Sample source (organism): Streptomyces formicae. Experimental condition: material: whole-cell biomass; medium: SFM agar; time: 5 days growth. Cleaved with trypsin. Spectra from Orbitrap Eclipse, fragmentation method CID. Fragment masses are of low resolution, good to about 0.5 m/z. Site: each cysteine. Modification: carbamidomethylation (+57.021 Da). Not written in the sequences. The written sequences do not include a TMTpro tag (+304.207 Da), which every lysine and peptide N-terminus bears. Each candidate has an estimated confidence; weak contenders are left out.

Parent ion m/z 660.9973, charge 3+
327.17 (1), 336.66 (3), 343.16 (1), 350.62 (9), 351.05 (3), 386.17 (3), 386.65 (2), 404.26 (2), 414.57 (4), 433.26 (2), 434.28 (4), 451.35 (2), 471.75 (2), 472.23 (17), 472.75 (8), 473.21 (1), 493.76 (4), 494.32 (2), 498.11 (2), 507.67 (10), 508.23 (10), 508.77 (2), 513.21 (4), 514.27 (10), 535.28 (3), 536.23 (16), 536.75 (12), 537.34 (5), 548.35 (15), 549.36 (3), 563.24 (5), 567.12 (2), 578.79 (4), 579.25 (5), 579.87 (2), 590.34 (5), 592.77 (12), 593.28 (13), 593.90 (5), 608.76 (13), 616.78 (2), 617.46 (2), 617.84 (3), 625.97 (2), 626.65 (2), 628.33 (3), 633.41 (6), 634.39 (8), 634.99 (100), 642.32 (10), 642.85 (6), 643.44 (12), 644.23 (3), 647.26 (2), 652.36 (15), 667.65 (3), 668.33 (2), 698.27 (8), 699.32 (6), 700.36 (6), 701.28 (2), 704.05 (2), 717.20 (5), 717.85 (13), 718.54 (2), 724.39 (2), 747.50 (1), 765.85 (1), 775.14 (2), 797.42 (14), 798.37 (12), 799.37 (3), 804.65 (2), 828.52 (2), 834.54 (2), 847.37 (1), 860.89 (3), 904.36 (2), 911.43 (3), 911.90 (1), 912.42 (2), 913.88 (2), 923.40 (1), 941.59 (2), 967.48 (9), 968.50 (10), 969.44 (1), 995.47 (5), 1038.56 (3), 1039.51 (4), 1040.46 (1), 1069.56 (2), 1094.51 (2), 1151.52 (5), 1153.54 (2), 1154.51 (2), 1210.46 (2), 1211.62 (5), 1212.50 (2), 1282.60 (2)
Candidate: EEHAGDAGIVYCLSR
Confidence in the match: 0.99
Share of listed intensity explained: 21%
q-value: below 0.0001
Protein's organism: Streptomyces formicae
Neutral mass: 1979.970 Da
Residues the ladder does not order: G5-D6, Y11-R15
Annotation:
- b3++, 350.62
- b1, 434.28
- b6++, 472.23
- b7++, 507.67
- b8++, 536.23
- b2, 563.24
- b9++, 593.28
- b10++, 642.32
- y5, 698.27
- y6, 797.42
- y8, 967.48
- y9, 1038.56
- y11, 1210.46